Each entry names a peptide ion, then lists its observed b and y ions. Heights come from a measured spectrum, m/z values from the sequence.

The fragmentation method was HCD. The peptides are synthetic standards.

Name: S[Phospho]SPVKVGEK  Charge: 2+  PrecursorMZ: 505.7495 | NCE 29
147.113;16 = y1
255.038;1 = b2
276.155;2 = y2
333.177;9 = y3
378.734;100 = y7 2+
422.250;15 = y8 2+
432.245;15 = y4
560.340;12 = y5
659.409;27 = y6
756.461;30 = y7
843.493;3 = y8

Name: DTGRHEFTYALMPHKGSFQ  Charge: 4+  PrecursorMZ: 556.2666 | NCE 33
147.076;75 = y1
217.082;7 = b2
235.122;14 = y6 3+
284.135;11 = b5 2+
294.145;6 = y2
348.657;31 = b6 2+
352.180;8 = y6 2+
400.706;39 = y7 2+
422.191;25 = b7 2+
430.204;6 = b4
431.207;2 = b11 3+
438.198;1 = y4
466.226;6 = y8 2+
472.715;40 = b8 2+
554.246;44 = b9 2+
558.287;5 = y10 2+
566.293;16 = y5
567.263;15 = b5
589.765;100 = b10 2+
598.287;2 = y15 3+
639.819;4 = y11 2+
643.641;1 = b17 3+
646.307;17 = b11 2+
669.328;3 = y17 3+
690.342;3 = y12 2+
696.306;9 = b6
703.352;11 = y6
711.827;2 = b12 2+
800.405;35 = y7
843.374;3 = b7
931.445;4 = y8
944.422;4 = b8
1044.530;1 = y9
1115.567;1 = y10
1178.522;3 = b10

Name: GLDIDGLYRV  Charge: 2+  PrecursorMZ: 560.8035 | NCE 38
118.086;1 = y1
171.113;50 = b2
274.187;8 = y2
286.140;65 = b3
399.224;2 = b4
437.251;14 = y3
514.251;3 = b5
550.335;5 = y4
607.356;100 = y5
722.383;85 = y6
835.467;28 = y7
950.494;43 = y8

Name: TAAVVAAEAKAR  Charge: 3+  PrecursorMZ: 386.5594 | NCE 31
173.092;67 = b2
175.119;25 = y1
244.129;20 = b3
246.156;10 = y2
287.669;3 = y5 2+
323.188;28 = y6 2+
343.198;4 = b4
358.706;52 = y7 2+
374.251;13 = y3
408.240;57 = y8 2+
442.266;3 = b5
445.288;38 = y4
457.775;14 = y9 2+
493.293;13 = y10 2+
528.812;3 = y11 2+
574.331;36 = y5
645.368;62 = y6
716.405;100 = y7
815.473;48 = y8
914.542;1 = y9

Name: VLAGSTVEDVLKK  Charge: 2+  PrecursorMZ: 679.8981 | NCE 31
147.113;40 = y1
213.160;94 = b2
275.208;12 = y2
284.197;15 = b3
341.218;9 = b4
388.292;10 = y3
466.277;5 = y8 2+
487.360;9 = y4
509.793;6 = y9 2+
529.298;5 = b6
538.303;17 = y10 2+
573.822;79 = y11 2+
602.387;5 = y5
630.364;33 = y12 2+
731.430;22 = y6
830.498;23 = y7
872.436;9 = b9
931.546;28 = y8
1018.578;17 = y9
1075.599;59 = y10
1146.636;100 = y11
1259.721;6 = y12

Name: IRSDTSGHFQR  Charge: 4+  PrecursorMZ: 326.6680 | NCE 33
175.119;36 = y1
270.192;11 = b2
287.153;1 = b5 2+
294.156;39 = y4 2+
303.178;24 = y2
322.667;14 = y5 2+
357.224;5 = b3
366.183;12 = y6 2+
397.527;4 = y10 3+
416.707;2 = y7 2+
450.246;100 = y3
472.251;23 = b4
587.305;14 = y4
644.326;13 = y5
731.358;7 = y6

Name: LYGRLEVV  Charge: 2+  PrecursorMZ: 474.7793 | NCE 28
118.086;26 = y1
217.155;9 = y2
277.155;9 = b2
366.706;9 = b6 2+
416.240;3 = b7 2+
418.237;1 = y7 2+
490.277;3 = b4
603.361;2 = b5
672.404;100 = y6
732.404;63 = b6
831.472;37 = b7
835.467;67 = y7

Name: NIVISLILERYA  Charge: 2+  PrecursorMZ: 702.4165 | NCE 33
228.134;100 = b2
253.118;5 = y2
327.203;73 = b3
409.219;16 = y3
440.287;7 = b4
527.319;5 = b5
538.262;18 = y4
640.403;2 = b6
651.346;32 = y5
753.487;2 = b7
764.430;40 = y6
877.514;20 = y7
964.546;77 = y8
1077.630;71 = y9
1151.715;4 = b10
1176.699;61 = y10

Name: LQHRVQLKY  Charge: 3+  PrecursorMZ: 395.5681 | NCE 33
182.081;75 = y1
242.150;32 = b2
268.159;7 = b4 2+
310.176;65 = y2
317.693;26 = b5 2+
379.209;6 = b3
403.748;9 = y6 2+
423.260;9 = y3
438.264;9 = b7 2+
472.277;95 = y7 2+
502.312;3 = b8 2+
535.310;11 = b4
536.307;23 = y8 2+
551.319;3 = y4
634.378;100 = b5
762.437;81 = b6
806.488;13 = y6
875.521;7 = b7
943.547;5 = y7

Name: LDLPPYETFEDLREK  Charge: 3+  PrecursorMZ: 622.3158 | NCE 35
147.113;2 = y1
229.118;24 = b2
273.174;2 = y4 2+
342.202;2 = b3
432.257;2 = y3
519.267;2 = y8 2+
545.341;27 = y4
583.788;2 = y9 2+
660.367;7 = y5
665.320;6 = y10 2+
713.846;34 = y11 2+
762.372;100 = y12 2+
789.410;6 = y6
818.914;2 = y13 2+
936.479;8 = y7
1037.526;12 = y8
1166.569;12 = y9
1329.632;9 = y10
1426.685;14 = y11
1523.738;1 = y12

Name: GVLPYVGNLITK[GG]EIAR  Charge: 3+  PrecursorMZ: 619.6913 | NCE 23
157.097;7 = b2
270.181;18 = b3
416.238;2 = y6 2+
488.283;1 = y4
530.297;41 = b5
614.854;3 = y10 2+
664.388;3 = y11 2+
745.920;4 = y12 2+
794.446;100 = y13 2+
831.468;3 = y6
850.988;8 = y14 2+
944.552;1 = y7

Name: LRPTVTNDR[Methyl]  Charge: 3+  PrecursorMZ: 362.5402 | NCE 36
189.135;100 = y1
270.192;74 = b2
304.162;29 = y2
367.245;2 = b3
418.204;73 = y3
468.293;86 = b4
519.252;80 = y4
567.361;15 = b5
618.321;3 = y5

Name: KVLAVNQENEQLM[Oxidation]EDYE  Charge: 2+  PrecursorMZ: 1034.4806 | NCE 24
148.060;7 = y1
228.171;7 = b2
311.124;32 = y2
341.255;29 = b3
412.292;21 = b4
426.151;7 = y3
511.360;68 = b5
555.193;36 = y4
625.403;11 = b6
627.328;11 = b11 2+
683.870;11 = b12 2+
702.229;36 = y5
753.462;18 = b7
757.388;21 = b13 2+
815.313;21 = y6
821.909;18 = b14 2+
879.422;100 = b15 2+
882.504;21 = b8
943.371;14 = y7
960.954;32 = b16 2+
996.547;18 = b9
1125.590;32 = b10
1186.457;4 = y9
1253.648;29 = b11
1366.733;32 = b12
1513.768;11 = b13

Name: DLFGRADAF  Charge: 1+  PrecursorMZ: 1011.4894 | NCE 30
229.118;11 = b2
237.123;4 = y2
376.187;8 = b3
589.309;20 = b5
636.310;3 = y6
660.346;18 = b6
775.373;94 = b7
783.378;5 = y7
846.410;12 = b8
896.462;100 = y8